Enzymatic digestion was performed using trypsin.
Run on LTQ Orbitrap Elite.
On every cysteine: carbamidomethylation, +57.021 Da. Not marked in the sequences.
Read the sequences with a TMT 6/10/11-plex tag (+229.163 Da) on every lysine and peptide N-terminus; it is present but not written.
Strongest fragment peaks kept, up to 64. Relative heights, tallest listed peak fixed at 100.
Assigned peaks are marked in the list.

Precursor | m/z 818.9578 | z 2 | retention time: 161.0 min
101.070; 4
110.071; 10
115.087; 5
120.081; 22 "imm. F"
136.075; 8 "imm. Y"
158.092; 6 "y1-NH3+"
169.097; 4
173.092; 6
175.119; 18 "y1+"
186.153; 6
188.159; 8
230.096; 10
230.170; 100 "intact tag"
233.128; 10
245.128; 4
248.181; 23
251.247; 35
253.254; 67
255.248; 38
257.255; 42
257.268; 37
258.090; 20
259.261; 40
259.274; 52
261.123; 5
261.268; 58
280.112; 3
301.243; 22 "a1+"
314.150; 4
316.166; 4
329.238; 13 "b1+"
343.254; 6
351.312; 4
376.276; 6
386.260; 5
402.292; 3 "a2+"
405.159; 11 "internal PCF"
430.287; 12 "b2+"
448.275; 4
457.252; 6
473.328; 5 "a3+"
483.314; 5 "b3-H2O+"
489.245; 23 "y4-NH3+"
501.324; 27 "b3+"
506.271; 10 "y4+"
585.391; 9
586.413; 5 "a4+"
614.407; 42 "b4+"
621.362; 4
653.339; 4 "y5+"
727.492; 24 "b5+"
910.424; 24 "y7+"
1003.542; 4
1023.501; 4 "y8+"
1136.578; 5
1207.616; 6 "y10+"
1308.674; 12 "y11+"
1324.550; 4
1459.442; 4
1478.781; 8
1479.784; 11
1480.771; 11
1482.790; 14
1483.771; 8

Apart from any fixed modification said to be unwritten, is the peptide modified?
No, none to report.

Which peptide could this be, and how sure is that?
VTALIPCFPYAR
Confidence in the match: very strong
Competing matches: none close